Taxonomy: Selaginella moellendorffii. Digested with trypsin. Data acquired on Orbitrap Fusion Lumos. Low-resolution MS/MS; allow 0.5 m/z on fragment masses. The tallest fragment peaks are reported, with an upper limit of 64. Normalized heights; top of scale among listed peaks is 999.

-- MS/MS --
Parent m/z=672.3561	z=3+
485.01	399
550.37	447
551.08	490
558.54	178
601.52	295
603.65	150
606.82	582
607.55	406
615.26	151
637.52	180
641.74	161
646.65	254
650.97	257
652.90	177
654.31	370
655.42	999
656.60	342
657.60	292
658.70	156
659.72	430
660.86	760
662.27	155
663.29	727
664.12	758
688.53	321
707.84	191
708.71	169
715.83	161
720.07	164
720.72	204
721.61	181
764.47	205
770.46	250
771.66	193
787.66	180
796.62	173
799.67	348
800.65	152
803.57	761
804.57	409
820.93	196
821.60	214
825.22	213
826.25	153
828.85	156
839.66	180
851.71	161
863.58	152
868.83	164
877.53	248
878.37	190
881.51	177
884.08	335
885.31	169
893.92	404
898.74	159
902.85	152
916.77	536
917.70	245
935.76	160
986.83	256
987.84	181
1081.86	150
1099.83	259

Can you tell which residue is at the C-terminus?
Lysine, symbol K.

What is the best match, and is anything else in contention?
{"HGFVTIPSFLIDSPEIDK": "firm, 99%"}

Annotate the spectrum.
655.42 → b6
803.57 → y7
916.77 → y8
550.37 → b10^2
804.57 → y7 M+1
656.60 → b6 M+1
688.53 → y6
601.52 → y5
1099.83 → b10
986.83 → b9
917.70 → y8 M+1
987.84 → b9 M+1
637.52 → b6-H2O
839.66 → b8

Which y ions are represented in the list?
y5, y6, y7 and y8.

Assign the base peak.
That peak, m/z 655.42, is b6: the first 6 residues (HGFVTI), charge 1+.

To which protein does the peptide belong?
ATP-grasp domain-containing protein (SELMODRAFT_180525, D8SKF8), residues 160 to 177.